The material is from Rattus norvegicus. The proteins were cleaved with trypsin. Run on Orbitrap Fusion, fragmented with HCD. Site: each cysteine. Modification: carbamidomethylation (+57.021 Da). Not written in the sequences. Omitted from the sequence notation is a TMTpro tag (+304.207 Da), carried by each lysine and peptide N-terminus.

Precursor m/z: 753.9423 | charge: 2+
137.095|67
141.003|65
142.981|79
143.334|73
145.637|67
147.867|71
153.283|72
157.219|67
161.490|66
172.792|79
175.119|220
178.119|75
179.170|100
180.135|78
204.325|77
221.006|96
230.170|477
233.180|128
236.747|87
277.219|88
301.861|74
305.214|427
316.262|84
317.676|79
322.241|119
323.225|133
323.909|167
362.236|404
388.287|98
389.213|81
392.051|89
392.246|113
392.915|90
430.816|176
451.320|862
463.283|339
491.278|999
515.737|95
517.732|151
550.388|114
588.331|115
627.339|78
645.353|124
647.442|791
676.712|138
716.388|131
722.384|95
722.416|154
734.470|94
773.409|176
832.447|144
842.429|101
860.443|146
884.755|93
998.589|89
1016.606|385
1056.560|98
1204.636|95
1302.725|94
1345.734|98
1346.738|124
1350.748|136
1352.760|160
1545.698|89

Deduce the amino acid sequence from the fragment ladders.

Neutral precursor mass: 1505.870 Da, from m/z 753.9423 at charge 2+.

y ladder, read from the C-terminal end, beginning with water plus a proton (19.018):
y1 451.320: +432.302 = K(+304.21)
y2 550.388: +99.068 = V
y3 647.442: +97.054 = P
y4 734.470: +87.028 = S
y 1016.606: +282.136 = residues not identified by this step
Subtract the last y ion from the whole peptide (MH+): 490.27 = tentatively W, or A + D, or E + G, after taking off the terminal +304.21, order unknown

In the b series, reading runs from the N-terminus and begins at a proton (1.007):
b1 362.236: +361.229 = G with the terminal +304.21
b2 491.278: +129.042 = E
b3 588.331: +97.053 = P
b4 645.353: +57.022 = G
b5 716.388: +71.035 = A
b6 773.409: +57.021 = G
b7 860.443: +87.034 = S
b9 1056.560: +196.117 = tentatively P + V, order unknown
The whole peptide (MH+ - H2O) lies 432.31 above the last b ion, matching K(+304.21)

Sequence matched: GEPGAGSPVK (theoretical mass 1505.870 Da).

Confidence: 99%
Ions assigned: 305.214 whole tag; 362.236 b1; 451.320 y1; 463.283 a2; 491.278 b2; 550.388 y2; 588.331 b3; 627.339 b4-H2O; 645.353 b4; 647.442 y3; 716.388 b5; 734.470 y4; 773.409 b6; 832.447 a7; 842.429 b7-H2O; 860.443 b7; 998.589 y8-H2O; 1016.606 y8; 1056.560 b9